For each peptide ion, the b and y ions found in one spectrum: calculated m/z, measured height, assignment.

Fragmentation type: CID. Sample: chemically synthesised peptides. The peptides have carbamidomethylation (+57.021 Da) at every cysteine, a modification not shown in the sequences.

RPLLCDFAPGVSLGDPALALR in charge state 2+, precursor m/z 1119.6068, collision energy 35
556.33	2	y11++
640.41	100	y6
755.44	24	y7
879.95	1	y17++
883.95	1	b17++
973.49	4	b8
976.01	3	b19++
1012.58	2	y10
1070.55	1	b9
1111.65	3	y11
1226.64	2	b11
1265.72	3	y13
1336.76	1	y14
1426.75	1	b13
1483.77	23	b14
1598.85	91	y16
1985.05	4	y19

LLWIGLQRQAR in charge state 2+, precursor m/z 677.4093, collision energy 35
227.18	29	b2
246.16	11	y2
329.69	4	y5++
374.21	36	y3
386.23	11	y6++
413.25	93	b3
414.74	32	y7++
471.29	32	y8++
490.81	11	b8++
526.34	29	b4
530.32	25	y4
554.83	14	b9++
564.33	100	y9++
583.36	32	b5
590.35	18	b10++
620.87	32	y10++
658.37	43	y5
696.44	18	b6
771.46	7	y6
824.50	7	b7
828.48	43	y7
941.56	25	y8
980.60	32	b8
1108.66	29	b9
1127.64	11	y9
1179.70	93	b10

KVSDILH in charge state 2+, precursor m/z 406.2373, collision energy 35
156.08	71	y1
228.17	9	b2
269.16	11	y2
328.70	4	b6++
342.19	2	y6++
382.24	27	y3
430.23	22	b4
497.27	7	y4
543.31	11	b5
584.30	100	y5
656.40	62	b6
683.37	87	y6

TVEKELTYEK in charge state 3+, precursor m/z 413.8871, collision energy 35
201.12	12	b2
270.64	2	y4++
350.70	2	b6++
401.22	2	b7++
439.22	4	y3
455.75	2	y7++
520.27	100	y8++
540.27	5	y4
547.27	1	b9++
569.80	7	y9++

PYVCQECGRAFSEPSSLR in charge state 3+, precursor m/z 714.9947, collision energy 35
261.12	8	b2
360.19	3	b3
520.22	1	b4
559.32	13	y5
575.74	5	b9++
603.81	5	y11++
611.26	4	b10++
648.28	3	b5
683.83	12	y12++
684.79	9	b11++
688.36	4	y6
748.35	9	y13++
775.39	7	y7
777.32	2	b6
792.83	7	b13++
812.38	16	y14++
884.87	3	b15++
892.40	68	y15++
922.46	3	y8
941.93	100	y16++
993.50	3	y9
1023.46	25	y17++

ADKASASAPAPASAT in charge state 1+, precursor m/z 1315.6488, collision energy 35
386.20	1	b4
446.22	31	y5
473.24	4	b5
517.26	2	y6
544.27	9	b6
614.31	81	y7
631.30	6	b7
685.35	25	y8
702.34	46	b8
772.38	10	y9
799.39	10	b9
843.42	5	y10
870.43	83	b10
930.45	9	y11
967.48	5	b11
1001.49	4	y12
1038.52	43	b12
1125.55	32	b13
1129.58	47	y13
1196.59	100	b14
1244.61	2	y14

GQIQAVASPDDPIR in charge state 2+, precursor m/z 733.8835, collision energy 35
299.17	4	b3
385.26	14	y3
427.23	6	b4
435.72	2	y8++
498.27	12	b5
500.28	7	y4
520.77	2	y10++
584.80	4	y11++
597.34	43	b6
615.31	2	y5
641.34	21	y12++
668.37	58	b7
712.36	86	y6
755.40	37	b8
799.39	100	y7
852.46	4	b9
870.43	76	y8
967.48	4	b10
969.50	29	y9
1040.54	18	y10
1082.51	10	b11
1168.60	10	y11
1281.68	2	y12
1292.65	4	b13

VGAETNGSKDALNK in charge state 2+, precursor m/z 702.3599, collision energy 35
228.13	3	b3
261.16	17	y2
357.18	17	b4
374.24	17	y3
388.22	3	y7++
416.73	21	y8++
445.28	69	y4
458.22	10	b5
473.75	7	y9++
515.74	17	b11++
524.28	24	y10++
560.30	28	y5
572.27	28	b6
588.80	55	y11++
624.31	38	y12++
629.29	28	b7
652.83	100	y13++
688.40	34	y6
775.43	10	y7
832.45	41	y8
844.42	17	b9
946.50	48	y9
959.44	76	b10
1030.48	45	b11
1047.54	55	y10
1143.56	31	b12
1176.59	14	y11
1247.62	3	y12
1257.61	48	b13

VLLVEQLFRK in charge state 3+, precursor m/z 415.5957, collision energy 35
213.16	9	b2
460.27	8	y7++
516.81	100	y8++
573.36	14	y9++

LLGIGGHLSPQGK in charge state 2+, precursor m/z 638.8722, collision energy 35
204.13	4	y2
227.18	10	b2
284.20	17	b3
315.18	2	y6++
332.19	1	y3
383.71	2	y7++
397.28	4	b4
412.22	4	y8++
429.25	36	y4
440.74	10	y9++
454.30	2	b5
497.28	13	y10++
511.32	2	b6
516.28	41	y5
525.79	100	y11++
582.33	23	y12++
629.36	43	y6
648.38	9	b7
761.47	28	b8
766.42	11	y7
823.44	18	y8
848.50	42	b9
880.46	78	y9
945.55	2	b10
993.55	2	y10
1050.57	27	y11
1073.61	13	b11
1130.63	6	b12